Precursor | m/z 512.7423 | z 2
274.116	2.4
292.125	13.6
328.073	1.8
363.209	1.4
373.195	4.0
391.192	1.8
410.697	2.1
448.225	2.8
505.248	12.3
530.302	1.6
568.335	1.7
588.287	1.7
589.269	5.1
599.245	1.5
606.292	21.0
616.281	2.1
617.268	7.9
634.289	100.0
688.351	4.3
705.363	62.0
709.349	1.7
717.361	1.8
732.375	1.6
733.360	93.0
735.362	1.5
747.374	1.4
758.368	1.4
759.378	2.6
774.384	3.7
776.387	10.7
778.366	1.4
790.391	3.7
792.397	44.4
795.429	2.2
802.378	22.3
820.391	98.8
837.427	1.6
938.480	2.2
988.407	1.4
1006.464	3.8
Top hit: RSFGGEVSW - 70%; else RSGFGEVSW - 30%
Two adjacent residues could be the other way round.
Peak annotations for the first candidate: 274.12 [y2-H2O+]; 292.13 [y2+]; 363.21 [a3+]; 373.20 [b3-H2O+]; 391.19 [y3+]; 410.70 [b8++]; 448.23 [b4+]; 505.25 [b5+]; 606.29 [a6+]; 616.28 [b6-H2O+]; 617.27 [b6-NH3+]; 634.29 [b6+]; 705.36 [a7+]; 733.36 [b7+]; 792.40 [a8+]; 802.38 [b8-H2O+]; 820.39 [b8+]

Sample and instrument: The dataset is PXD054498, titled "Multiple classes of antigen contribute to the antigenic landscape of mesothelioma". The biological material was derived from Homo sapiens. Recorded for this sample: material: pleural effusion cells; clinical group: epithelioid malignant pleural mesothelioma; extract: HLA class I peptides (W6/32 immunoprecipitation). Protease treatment was omitted before the peptides were measured. Tandem mass spectra were obtained on Bruker Daltonics timsTOF series.